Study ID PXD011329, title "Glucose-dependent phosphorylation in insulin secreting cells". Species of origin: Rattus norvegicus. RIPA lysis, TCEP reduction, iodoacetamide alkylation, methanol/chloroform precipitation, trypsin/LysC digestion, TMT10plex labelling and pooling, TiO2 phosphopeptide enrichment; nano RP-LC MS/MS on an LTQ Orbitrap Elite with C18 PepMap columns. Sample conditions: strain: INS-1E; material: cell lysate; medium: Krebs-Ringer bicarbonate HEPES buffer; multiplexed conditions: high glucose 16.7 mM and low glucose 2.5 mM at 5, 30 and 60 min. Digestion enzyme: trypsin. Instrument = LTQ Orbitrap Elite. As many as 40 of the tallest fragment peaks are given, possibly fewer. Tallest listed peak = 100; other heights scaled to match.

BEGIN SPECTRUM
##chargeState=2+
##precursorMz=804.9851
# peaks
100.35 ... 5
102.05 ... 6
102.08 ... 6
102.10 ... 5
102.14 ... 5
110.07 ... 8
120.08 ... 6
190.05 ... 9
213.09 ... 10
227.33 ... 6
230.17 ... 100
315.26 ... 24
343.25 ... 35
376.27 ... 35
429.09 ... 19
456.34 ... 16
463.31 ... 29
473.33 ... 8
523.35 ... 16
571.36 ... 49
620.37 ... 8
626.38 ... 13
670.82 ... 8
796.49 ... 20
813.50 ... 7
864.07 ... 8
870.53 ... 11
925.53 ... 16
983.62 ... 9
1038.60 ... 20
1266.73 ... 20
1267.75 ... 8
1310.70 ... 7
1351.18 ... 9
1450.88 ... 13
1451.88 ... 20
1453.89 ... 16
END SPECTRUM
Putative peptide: (tmt)-LLDIEGLYSK(tmt) (confident)
Calculated mass: 1607.9540 Da; Error: +1.0 ppm; Explained intensity: 67%; Cleavages seen: 9 of 9; Protein match: Nucleoporin 205 (Nup205, A0A8I5ZJ67); Protein positions: 2016-2025; Neutral mass: 1607.956 Da
Annotation:
| m/z | ion |
|---|---|
| 102.05 | immonium E |
| 230.17 | intact tag |
| 315.26 | a1 |
| 343.25 | b1 |
| 376.27 | y1 |
| 456.34 | b2 |
| 463.31 | y2 |
| 571.36 | b3 |
| 626.38 | y3 |
| 796.49 | y5 |
| 813.50 | b5 |
| 870.53 | b6 |
| 925.53 | y6 |
| 983.62 | b7 |
| 1038.60 | y7 |
| 1266.73 | y9 |